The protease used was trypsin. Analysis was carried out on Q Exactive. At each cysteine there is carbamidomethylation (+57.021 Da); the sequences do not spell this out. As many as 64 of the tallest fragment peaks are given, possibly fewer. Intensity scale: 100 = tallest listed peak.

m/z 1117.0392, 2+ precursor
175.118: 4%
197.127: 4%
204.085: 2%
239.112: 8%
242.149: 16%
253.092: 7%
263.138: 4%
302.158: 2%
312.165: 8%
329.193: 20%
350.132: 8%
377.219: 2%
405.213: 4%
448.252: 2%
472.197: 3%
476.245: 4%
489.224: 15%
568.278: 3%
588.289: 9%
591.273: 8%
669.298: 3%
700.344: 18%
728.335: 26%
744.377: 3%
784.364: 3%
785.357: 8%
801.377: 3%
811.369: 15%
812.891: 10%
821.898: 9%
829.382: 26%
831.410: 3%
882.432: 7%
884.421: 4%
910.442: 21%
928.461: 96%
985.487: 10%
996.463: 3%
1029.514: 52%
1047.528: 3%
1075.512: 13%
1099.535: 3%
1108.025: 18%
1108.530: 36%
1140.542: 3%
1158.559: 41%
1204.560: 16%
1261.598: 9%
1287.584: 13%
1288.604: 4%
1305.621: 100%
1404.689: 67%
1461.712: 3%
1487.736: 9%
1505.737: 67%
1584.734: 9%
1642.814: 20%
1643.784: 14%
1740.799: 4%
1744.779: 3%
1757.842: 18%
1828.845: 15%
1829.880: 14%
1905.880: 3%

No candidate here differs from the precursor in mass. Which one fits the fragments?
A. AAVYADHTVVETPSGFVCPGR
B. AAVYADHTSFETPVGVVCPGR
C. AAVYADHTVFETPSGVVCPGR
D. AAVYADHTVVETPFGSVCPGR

Answer: C (AAVYADHTVFETPSGVVCPGR). Tally of matched b and y ions: 19 for A, 18 for B, 25 for C and 19 for D.

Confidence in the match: 99%
Labelled peaks: 175.118 y1 +R, 329.193 y3 +PG, 489.224 y4 +C, 588.289 y5 +V, 744.377 y7 +GV, 831.410 y8 +S, 1029.514 y10 +TP, 1158.559 y11 +E, 1404.689 y13 +VF, 1505.737 y14 +T, 1642.814 y15 +H, 821.898 y15^2+, 1757.842 y16 +D, 1828.845 y17 +A, 996.463 y18^2+ +Y, 242.149 b3 +AAV, 405.213 b4 +Y, 476.245 b5 +A, 591.273 b6 +D, 728.335 b7 +H, 829.382 b8 +T, 928.461 b9 +V, 1075.512 b10 +F, 1204.560 b11 +E, 1305.621 b12 +T, 312.165 y3-17, 472.197 y4-17, 1140.542 y11-18, 1288.604 y12-17, 1487.736 y14-18, 812.891 y15-18^2+, 1740.799 y16-17, 811.369 b8-18, 910.442 b9-18, 1287.584 b12-18, 377.219 a4, 448.252 a5, 700.344 a7, 1047.528 a10, 1108.025 precursor-18^2+, 1108.530 precursor-17^2+, 239.112 int(HT), 253.092 int(DH), 263.138 int(VY), 350.132 int(YAD)